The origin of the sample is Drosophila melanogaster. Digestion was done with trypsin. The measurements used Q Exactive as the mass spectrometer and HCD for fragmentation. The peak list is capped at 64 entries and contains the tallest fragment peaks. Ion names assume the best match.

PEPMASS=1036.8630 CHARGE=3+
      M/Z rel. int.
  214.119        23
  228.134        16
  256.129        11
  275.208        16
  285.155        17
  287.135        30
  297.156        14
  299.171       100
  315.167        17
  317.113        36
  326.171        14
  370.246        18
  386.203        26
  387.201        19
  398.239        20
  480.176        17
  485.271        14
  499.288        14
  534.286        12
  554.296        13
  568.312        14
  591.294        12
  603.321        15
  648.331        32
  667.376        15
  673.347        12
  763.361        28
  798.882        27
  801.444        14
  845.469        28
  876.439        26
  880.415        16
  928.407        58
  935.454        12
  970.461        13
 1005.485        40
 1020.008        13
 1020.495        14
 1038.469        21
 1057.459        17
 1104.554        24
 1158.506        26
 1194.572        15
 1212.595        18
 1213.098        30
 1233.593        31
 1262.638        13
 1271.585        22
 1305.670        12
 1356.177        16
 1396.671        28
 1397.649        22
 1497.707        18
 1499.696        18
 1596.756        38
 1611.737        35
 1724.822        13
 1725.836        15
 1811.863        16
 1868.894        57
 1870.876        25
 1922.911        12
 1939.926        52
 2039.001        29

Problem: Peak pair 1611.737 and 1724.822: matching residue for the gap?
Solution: The match is leucine or isoleucine (L/I): gap 113.085, residue mass 113.084.

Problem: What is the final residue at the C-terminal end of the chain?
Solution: Lysine [K].

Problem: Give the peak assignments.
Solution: 275.208 (y2), 534.286 (y5), 648.331 (y6), 763.361 (y7), 876.439 (y8), 1005.485 (y9), 1104.554 (y10), 1233.593 (y11), 1396.671 (y12), 1497.707 (y13), 1611.737 (y14), 1724.822 (y15), 1811.863 (y16), 1868.894 (y17), 1939.926 (y18), 970.461 (y18++), 2039.001 (y19), 1020.008 (y19++), 1212.595 (y23++), 1305.670 (y25++), 1356.177 (y26++), 299.171 (b3), 398.239 (b4), 499.288 (b5), 1922.911 (y18-NH3), 568.312 (b6-H2O), 667.376 (b7-H2O), 370.246 (a4), 214.119 (internal NV), 228.134 (internal IN), 285.155 (internal GQV), 287.135 (internal TGQ), 297.156 (internal NVT-H2O), 315.167 (internal NVT), 386.203 (internal VTGQ), 1213.098 (y23++ isotope), 1725.836 (y15 isotope)

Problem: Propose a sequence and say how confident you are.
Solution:
  AINVTSVTGQVVAGSLNTYEVELDNGSDKK [99%]

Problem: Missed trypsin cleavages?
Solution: Missed sites: 1, after K29.

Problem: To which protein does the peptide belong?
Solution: Cystatin-like protein (Cys, P23779), residues 63 to 92.